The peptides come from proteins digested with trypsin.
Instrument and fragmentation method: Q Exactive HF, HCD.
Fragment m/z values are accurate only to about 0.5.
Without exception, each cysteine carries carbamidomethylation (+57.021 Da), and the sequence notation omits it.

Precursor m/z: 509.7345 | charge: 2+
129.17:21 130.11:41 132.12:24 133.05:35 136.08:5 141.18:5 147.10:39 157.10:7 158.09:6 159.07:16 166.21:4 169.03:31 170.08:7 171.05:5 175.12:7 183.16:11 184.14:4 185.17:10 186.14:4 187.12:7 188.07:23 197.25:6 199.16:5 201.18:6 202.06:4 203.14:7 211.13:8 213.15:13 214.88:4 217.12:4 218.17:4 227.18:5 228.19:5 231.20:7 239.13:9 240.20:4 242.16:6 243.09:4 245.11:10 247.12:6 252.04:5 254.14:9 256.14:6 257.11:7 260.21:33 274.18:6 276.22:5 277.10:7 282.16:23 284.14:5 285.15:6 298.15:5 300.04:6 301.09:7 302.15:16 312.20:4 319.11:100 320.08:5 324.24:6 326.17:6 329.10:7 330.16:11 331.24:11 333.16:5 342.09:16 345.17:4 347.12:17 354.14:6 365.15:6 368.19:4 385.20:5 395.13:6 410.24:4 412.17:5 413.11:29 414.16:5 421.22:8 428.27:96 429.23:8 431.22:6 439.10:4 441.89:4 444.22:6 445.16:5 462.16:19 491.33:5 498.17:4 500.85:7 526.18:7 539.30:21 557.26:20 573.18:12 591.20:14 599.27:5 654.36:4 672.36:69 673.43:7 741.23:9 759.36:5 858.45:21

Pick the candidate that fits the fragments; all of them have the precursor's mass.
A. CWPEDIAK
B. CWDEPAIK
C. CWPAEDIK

B, namely CWDEPAIK. How many b and y ions does each candidate match? 9 for A, 12 for B and 8 for C.

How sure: almost certain
Fragment ions: 319.11 = a2 | 428.27 = y4 | 672.36 = y6 | 130.11 = y1-NH3 | 147.10 = y1 | 133.05 = a1 | 260.21 = y2 | 129.17 = y1-H2O | 539.30 = y5-H2O | 858.45 = y7 | 557.26 = y5 | 462.16 = b3 | 347.12 = b2 | 159.07 = imm. W | 591.20 = b4 | 573.18 = b4-H2O | 331.24 = y3 | 741.23 = b6-H2O | 429.23 = y4 iso1 | 329.10 = b2-H2O | 673.43 = y6 iso1 | 242.16 = y2-H2O | 444.22 = b3-H2O | 759.36 = b6 | 654.36 = y6-H2O